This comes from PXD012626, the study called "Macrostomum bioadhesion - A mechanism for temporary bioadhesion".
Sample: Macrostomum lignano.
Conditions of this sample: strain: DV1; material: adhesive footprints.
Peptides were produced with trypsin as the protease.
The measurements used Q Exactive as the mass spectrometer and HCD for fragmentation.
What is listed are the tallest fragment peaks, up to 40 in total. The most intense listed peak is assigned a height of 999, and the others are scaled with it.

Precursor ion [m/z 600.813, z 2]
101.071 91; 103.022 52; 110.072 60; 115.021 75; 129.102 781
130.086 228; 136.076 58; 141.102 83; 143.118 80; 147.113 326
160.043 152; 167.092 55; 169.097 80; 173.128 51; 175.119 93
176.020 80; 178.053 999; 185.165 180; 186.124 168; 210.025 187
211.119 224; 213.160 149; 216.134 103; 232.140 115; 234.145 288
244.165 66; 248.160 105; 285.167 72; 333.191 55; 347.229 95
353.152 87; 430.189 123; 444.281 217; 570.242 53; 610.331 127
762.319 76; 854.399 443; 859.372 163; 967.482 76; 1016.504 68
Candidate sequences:
1. (+57.02)-ARPLDEDLSK: 0.55
2. ARPLD(+57.02)EDLSK: 0.05
Precursor neutral mass: 1199.611 Da
Assigned peaks for the first candidate: y(1) = 147.113; y(2) = 234.145; y(3) = 347.229; b(2) = 285.167; b(5) = 610.331; b(7) = 854.399; b(8) = 967.482; y(1)-H2O = 129.102; y(1)-NH3 = 130.086; y(2)-H2O = 216.134; a(1) = 101.071; int PLDED = 570.242